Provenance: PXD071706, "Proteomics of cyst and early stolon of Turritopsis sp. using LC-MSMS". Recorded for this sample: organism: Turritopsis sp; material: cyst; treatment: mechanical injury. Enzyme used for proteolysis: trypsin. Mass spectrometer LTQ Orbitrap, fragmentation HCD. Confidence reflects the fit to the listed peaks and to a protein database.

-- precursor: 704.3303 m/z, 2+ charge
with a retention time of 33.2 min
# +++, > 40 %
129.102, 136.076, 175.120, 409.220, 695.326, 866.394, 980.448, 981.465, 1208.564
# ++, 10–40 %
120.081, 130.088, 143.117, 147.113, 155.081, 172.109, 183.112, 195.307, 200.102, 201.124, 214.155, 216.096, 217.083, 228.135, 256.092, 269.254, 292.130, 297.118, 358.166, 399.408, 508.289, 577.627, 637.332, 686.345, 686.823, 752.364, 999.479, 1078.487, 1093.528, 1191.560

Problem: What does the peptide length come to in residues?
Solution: Peptide length = 12 residues.

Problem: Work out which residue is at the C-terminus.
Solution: R, arginine.

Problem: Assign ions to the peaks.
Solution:
ion	m/z
y1+ +R	175.12
y3+ +SF	409.22
y4+ +V	508.29
y5+ +E	637.33
y6+ +D	752.36
y7+ +N	866.39
y8+ +N	980.45
y9+ +L	1093.53
y10+ +D	1208.56
b2+ +QA	200.10
b3-H2O+	297.12
a2+	172.11
parent-H2O++	695.33
internal LN	228.14
imm(F)	120.08

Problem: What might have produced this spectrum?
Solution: QADLNNDEVSFR
Est. probability: 99%

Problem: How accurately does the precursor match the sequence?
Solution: Using the theoretical m/z of 704.3286, one obtains an error of +2.4 ppm.